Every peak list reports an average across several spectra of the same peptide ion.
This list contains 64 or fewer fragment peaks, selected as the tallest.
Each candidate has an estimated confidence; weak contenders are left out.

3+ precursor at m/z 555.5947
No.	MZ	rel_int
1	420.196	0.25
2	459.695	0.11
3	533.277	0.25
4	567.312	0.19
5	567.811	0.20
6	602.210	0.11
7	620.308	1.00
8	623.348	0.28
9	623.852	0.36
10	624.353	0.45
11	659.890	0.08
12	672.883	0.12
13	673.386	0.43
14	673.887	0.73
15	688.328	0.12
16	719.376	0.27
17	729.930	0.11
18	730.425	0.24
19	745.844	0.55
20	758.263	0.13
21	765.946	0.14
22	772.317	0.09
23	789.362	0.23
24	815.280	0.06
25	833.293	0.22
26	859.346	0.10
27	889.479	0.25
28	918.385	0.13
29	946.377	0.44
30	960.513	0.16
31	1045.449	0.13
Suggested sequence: SSDYDHAGLVSLMNR 0.99
Theoretical neutral mass: 1663.7624 Da
Backbone bonds with an ion: 9 of 14
Peak labels: 620.31 is y(5), 946.38 is b(9), 719.38 is y(6), 420.20 is y(3), 533.28 is y(4), 889.48 is y(8), 789.36 is y(14)++, 833.29 is b(8), 960.51 is y(9), 918.39 is a(9), 1045.45 is b(10), 758.26 is b(7)-H2O, 688.33 is y(12)++, 815.28 is b(8)-H2O

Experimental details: Source species: Zea mays. Peptides were fragmented with CID.